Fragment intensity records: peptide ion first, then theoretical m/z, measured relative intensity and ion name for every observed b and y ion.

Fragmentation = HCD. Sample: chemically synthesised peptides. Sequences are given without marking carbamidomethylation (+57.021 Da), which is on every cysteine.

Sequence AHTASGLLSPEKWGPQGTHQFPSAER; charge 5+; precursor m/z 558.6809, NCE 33
MZ 175.119 INT 12 "y_1"
MZ 209.103 INT 18 "b_2"
MZ 280.145 INT 10 "y_5 2+"
MZ 304.162 INT 1 "y_2"
MZ 310.151 INT 8 "b_3"
MZ 319.666 INT 2 "b_7 2+"
MZ 353.680 INT 1 "y_6 2+"
MZ 375.199 INT 2 "y_3"
MZ 376.208 INT 2 "b_8 2+"
MZ 381.188 INT 3 "b_4"
MZ 417.709 INT 1 "y_7 2+"
MZ 419.725 INT 5 "b_9 2+"
MZ 452.221 INT 1 "y_12 3+"
MZ 462.231 INT 8 "y_4"
MZ 468.220 INT 2 "b_5"
MZ 479.249 INT 2 "b_14 3+"
MZ 486.238 INT 7 "y_8 2+"
MZ 525.242 INT 27 "b_6"
MZ 533.255 INT 1 "y_14 3+"
MZ 536.762 INT 1 "y_9 2+"
MZ 559.283 INT 100 "y_5"
MZ 565.273 INT 5 "y_10 2+"
MZ 575.953 INT 8 "y_15 3+"
MZ 618.968 INT 5 "y_16 3+"
MZ 629.302 INT 3 "y_11 2+"
MZ 638.326 INT 66 "b_7"
MZ 651.318 INT 46 "y_17 3+"
MZ 652.662 INT 2 "b_19 3+"
MZ 677.829 INT 18 "y_12 2+"
MZ 680.329 INT 29 "y_18 3+"
MZ 706.339 INT 52 "y_13 2+"
MZ 706.352 INT 52 "y_6"
MZ 718.024 INT 2 "y_19 3+"
MZ 718.370 INT 3 "b_14 2+"
MZ 751.410 INT 12 "b_8"
MZ 799.379 INT 27 "y_14 2+"
MZ 834.410 INT 12 "y_7"
MZ 838.442 INT 2 "b_9"
MZ 863.426 INT 11 "y_15 2+"
MZ 927.948 INT 5 "y_16 2+"
MZ 971.469 INT 5 "y_8"
MZ 976.474 INT 2 "y_17 2+"
MZ 1072.517 INT 1 "y_9"
MZ 1129.538 INT 3 "y_10"
MZ 1354.650 INT 1 "y_12"
MZ 1411.671 INT 1 "y_13"

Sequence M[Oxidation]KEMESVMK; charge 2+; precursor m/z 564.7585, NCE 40
MZ 147.113 INT 100 "y_1"
MZ 276.138 INT 32 "b_2"
MZ 278.153 INT 98 "y_2"
MZ 376.651 INT 1 "b_6 2+"
MZ 377.222 INT 15 "y_3"
MZ 405.180 INT 21 "b_3"
MZ 464.254 INT 36 "y_4"
MZ 491.241 INT 12 "y_8 2+"
MZ 536.221 INT 4 "b_4"
MZ 593.296 INT 20 "y_5"
MZ 665.263 INT 7 "b_5"
MZ 724.337 INT 49 "y_6"
MZ 752.295 INT 17 "b_6"
MZ 851.364 INT 10 "b_7"
MZ 853.379 INT 61 "y_7"
MZ 981.474 INT 12 "y_8"

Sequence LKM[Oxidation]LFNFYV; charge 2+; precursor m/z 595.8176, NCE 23
MZ 118.086 INT 18 "y_1"
MZ 242.186 INT 7 "b_2"
MZ 281.150 INT 59 "y_2"
MZ 382.212 INT 3 "b_6 2+"
MZ 389.222 INT 5 "b_3"
MZ 428.218 INT 8 "y_3"
MZ 455.746 INT 28 "b_7 2+"
MZ 502.306 INT 12 "b_4"
MZ 537.278 INT 28 "b_8 2+"
MZ 542.261 INT 9 "y_4"
MZ 649.374 INT 18 "b_5"
MZ 689.329 INT 6 "y_5"
MZ 763.417 INT 18 "b_6"
MZ 910.486 INT 100 "b_7"
MZ 949.449 INT 3 "y_7"
MZ 1073.549 INT 28 "b_8"
MZ 1077.544 INT 4 "y_8"

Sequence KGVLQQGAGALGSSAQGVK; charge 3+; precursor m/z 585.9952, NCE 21
MZ 147.113 INT 6 "y_1"
MZ 303.203 INT 5 "y_3"
MZ 338.685 INT 3 "y_7 2+"
MZ 356.211 INT 3 "b_7 2+"
MZ 367.196 INT 5 "y_8 2+"
MZ 420.240 INT 17 "b_9 2+"
MZ 423.738 INT 17 "y_9 2+"
MZ 431.261 INT 3 "y_4"
MZ 455.759 INT 42 "b_10 2+"
MZ 487.767 INT 4 "y_11 2+"
MZ 502.298 INT 6 "y_5"
MZ 512.301 INT 26 "b_11 2+"
MZ 540.812 INT 14 "b_12 2+"
MZ 584.328 INT 6 "b_13 2+"
MZ 589.330 INT 8 "y_6"
MZ 676.362 INT 22 "y_7"
MZ 733.384 INT 100 "y_8"
MZ 782.452 INT 7 "b_8"
MZ 839.473 INT 9 "b_9"
MZ 846.468 INT 15 "y_9"
MZ 910.510 INT 53 "b_10"
MZ 974.527 INT 7 "y_11"
MZ 1023.595 INT 4 "b_11"

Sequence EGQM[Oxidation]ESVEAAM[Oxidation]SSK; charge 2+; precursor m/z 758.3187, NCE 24
MZ 147.113 INT 6 "y_1"
MZ 187.071 INT 1 "b_2"
MZ 234.145 INT 9 "y_2"
MZ 315.130 INT 13 "b_3"
MZ 321.177 INT 30 "y_3"
MZ 370.168 INT 1 "y_7 2+"
MZ 462.165 INT 12 "b_4"
MZ 468.212 INT 28 "y_4"
MZ 539.249 INT 40 "y_5"
MZ 591.208 INT 11 "b_5"
MZ 601.257 INT 23 "y_11 2+"
MZ 610.286 INT 57 "y_6"
MZ 665.287 INT 21 "y_12 2+"
MZ 678.240 INT 5 "b_6"
MZ 693.797 INT 7 "y_13 2+"
MZ 739.329 INT 100 "y_7"
MZ 777.308 INT 6 "b_7"
MZ 838.398 INT 41 "y_8"
MZ 906.351 INT 6 "b_8"
MZ 925.430 INT 76 "y_9"
MZ 977.388 INT 5 "b_9"
MZ 1048.425 INT 4 "b_10"
MZ 1054.472 INT 44 "y_10"
MZ 1195.461 INT 3 "b_11"
MZ 1201.508 INT 19 "y_11"
MZ 1282.493 INT 1 "b_12"
MZ 1369.525 INT 1 "b_13"

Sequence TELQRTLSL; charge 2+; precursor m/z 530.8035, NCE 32
MZ 132.102 INT 22 "y_1"
MZ 219.134 INT 45 "y_2"
MZ 231.098 INT 69 "b_2"
MZ 314.674 INT 2 "b_5 2+"
MZ 332.218 INT 1 "y_3"
MZ 344.182 INT 5 "b_3"
MZ 365.198 INT 3 "b_6 2+"
MZ 415.758 INT 2 "y_7 2+"
MZ 421.740 INT 1 "b_7 2+"
MZ 465.256 INT 1 "b_8 2+"
MZ 472.240 INT 1 "b_4"
MZ 589.367 INT 18 "y_5"
MZ 628.341 INT 7 "b_5"
MZ 717.425 INT 47 "y_6"
MZ 729.389 INT 14 "b_6"
MZ 830.509 INT 100 "y_7"
MZ 842.473 INT 23 "b_7"
MZ 929.505 INT 9 "b_8"
MZ 959.552 INT 8 "y_8"

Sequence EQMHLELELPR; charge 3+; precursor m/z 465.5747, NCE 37
MZ 136.589 INT 6 "y_2 2+"
MZ 175.119 INT 56 "y_1"
MZ 193.132 INT 1 "y_3 2+"
MZ 258.108 INT 3 "b_2"
MZ 272.172 INT 100 "y_2"
MZ 385.256 INT 76 "y_3"
MZ 503.788 INT 8 "y_8 2+"
MZ 514.298 INT 80 "y_4"
MZ 526.208 INT 5 "b_4"
MZ 627.382 INT 45 "y_5"
MZ 639.292 INT 3 "b_5"
MZ 756.425 INT 32 "y_6"
MZ 768.334 INT 4 "b_6"
MZ 869.509 INT 35 "y_7"
MZ 881.419 INT 1 "b_7"
MZ 1006.568 INT 5 "y_8"